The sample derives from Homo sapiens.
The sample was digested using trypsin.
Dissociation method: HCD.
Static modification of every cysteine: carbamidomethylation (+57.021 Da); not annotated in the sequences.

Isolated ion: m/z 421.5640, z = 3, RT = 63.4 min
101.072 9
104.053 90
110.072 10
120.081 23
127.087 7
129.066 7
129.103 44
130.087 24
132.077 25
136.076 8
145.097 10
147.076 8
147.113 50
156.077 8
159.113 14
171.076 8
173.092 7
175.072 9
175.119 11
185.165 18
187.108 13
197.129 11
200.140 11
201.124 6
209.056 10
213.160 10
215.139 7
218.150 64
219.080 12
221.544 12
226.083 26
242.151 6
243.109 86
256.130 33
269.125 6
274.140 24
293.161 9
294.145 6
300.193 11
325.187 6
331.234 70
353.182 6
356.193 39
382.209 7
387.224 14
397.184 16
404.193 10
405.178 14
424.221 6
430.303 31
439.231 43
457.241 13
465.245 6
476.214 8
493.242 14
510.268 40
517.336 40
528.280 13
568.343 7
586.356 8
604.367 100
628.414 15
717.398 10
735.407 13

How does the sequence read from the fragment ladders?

The precursor's neutral mass is 1261.670 Da, given m/z 421.5640 and charge 3+.

Series: y; read from: C-terminus; start: water plus a proton (19.018):
y1 147.113: +128.095 = K
y2 218.150: +71.037 = A
y3 331.234: +113.084 = L/I
y4 430.303: +99.069 = V
y5 517.336: +87.033 = S
y6 604.367: +87.031 = S
y7 735.407: +131.040 = M
Step from the final y ion to the whole peptide (MH+): 527.27 = a gap that this step does not resolve

From a start of one proton (1.007), the b ions read from the N-terminal end:
b2 243.109: +242.102 = a gap that fits N + Q (order open)
b3 356.193: +113.084 = L/I
b4 457.241: +101.048 = T
b5 528.280: +71.039 = A

These steps get as far as [242.102 Da]LTAMSSVLAK, leaving the gaps open. L is written for L/I.

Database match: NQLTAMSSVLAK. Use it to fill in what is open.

The gap of 242.102 is NQ, calculated 242.102.
Whole peptide: calculated 1261.670 Da, measured 1261.670.

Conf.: 99%
Annotation: 101.07 imm(Q) | 104.05 imm(M) | 129.10 y1-18 | 130.09 y1-17 | 145.10 internal TA-28 | 147.08 internal SS-28 | 147.11 y1 | 159.11 internal SV-28 | 173.09 internal TA | 175.07 internal SS | 185.17 internal VL-28 | 187.11 internal SV | 197.13 internal LT-18 | 200.14 y2-18 | 201.12 y2-17 | 213.16 internal VL | 215.14 internal LT | 218.15 y2 | 219.08 internal MS | 226.08 b2-17 | 242.15 internal QL | 243.11 b2 | 256.13 internal SSV-18 | 274.14 internal SSV | 300.19 internal SVL | 331.23 y3 | 356.19 b3 | 387.22 internal SSVL | 405.18 internal MSSV | 430.30 y4 | 439.23 b4-18 | 457.24 b4 | 510.27 b5-18 | 517.34 y5 | 528.28 b5 | 586.36 y6-18 | 604.37 y6 | 717.40 y7-18 | 735.41 y7